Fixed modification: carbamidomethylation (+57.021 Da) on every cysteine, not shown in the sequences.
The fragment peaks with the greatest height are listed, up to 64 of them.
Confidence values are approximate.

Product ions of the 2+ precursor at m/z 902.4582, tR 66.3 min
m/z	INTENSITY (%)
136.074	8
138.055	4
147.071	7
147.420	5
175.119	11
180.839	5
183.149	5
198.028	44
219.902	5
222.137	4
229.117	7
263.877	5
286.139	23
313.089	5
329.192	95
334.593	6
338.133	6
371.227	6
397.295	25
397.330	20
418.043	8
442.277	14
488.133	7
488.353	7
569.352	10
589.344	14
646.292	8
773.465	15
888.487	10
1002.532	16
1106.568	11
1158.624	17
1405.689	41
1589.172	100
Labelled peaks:
175.119 → y1 +R
329.192 → y3 +PG
442.277 → y4 +I
589.344 → y5 +F
773.465 → y7 +AI
888.487 → y8 +D
1002.532 → y9 +N
1158.624 → y11 +GV
1405.689 → y13 +SC
229.117 → b2 +ID
286.139 → b3 +G
Top candidate: IDGLSCGVNDAIFIPGR [0.99]
Modified residues: only the fixed ones
Precursor error: +1.8 ppm
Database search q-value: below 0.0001
Protein's organism: Schistosoma mansoni
Observed mass: 1802.902 Da
Order not fixed by the main ion series: I1-D2, S5-C6, G7-V8, A11-I12, P15-G16

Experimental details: Organism: Schistosoma mansoni. Conditions of this sample: material: esophageal fragment of adult worm; time: adult, 45 days after mouse infection. For digestion, trypsin was used. Spectrometer: Q Exactive HF.